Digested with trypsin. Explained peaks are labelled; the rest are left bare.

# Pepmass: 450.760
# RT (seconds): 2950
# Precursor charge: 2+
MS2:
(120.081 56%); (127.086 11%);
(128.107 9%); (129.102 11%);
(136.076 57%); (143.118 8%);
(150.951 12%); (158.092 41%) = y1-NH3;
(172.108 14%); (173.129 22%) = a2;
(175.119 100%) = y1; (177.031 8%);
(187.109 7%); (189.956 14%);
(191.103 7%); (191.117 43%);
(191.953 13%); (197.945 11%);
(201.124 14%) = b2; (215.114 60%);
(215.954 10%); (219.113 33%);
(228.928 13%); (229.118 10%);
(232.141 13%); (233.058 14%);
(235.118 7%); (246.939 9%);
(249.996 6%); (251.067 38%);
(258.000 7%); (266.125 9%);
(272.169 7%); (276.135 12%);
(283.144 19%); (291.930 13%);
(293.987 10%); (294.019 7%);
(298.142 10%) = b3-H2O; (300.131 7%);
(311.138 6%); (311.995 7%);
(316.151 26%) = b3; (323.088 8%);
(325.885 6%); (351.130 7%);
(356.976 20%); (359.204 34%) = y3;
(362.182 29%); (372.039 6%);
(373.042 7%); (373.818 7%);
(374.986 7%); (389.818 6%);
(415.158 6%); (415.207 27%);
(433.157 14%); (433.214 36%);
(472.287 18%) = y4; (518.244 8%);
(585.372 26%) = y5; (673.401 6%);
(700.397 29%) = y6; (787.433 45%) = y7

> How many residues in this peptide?
Residue count: 8.

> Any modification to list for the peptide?
No, nothing to report.

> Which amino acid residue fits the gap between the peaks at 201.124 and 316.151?
With a residue mass of 115.027, aspartate (D) matches the gap of 115.027.

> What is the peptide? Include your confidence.
LSDLLPSR (0.99)

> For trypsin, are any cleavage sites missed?
Missed cleavages: none.

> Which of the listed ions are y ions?
y1, y3, y4, y5, y6 and y7.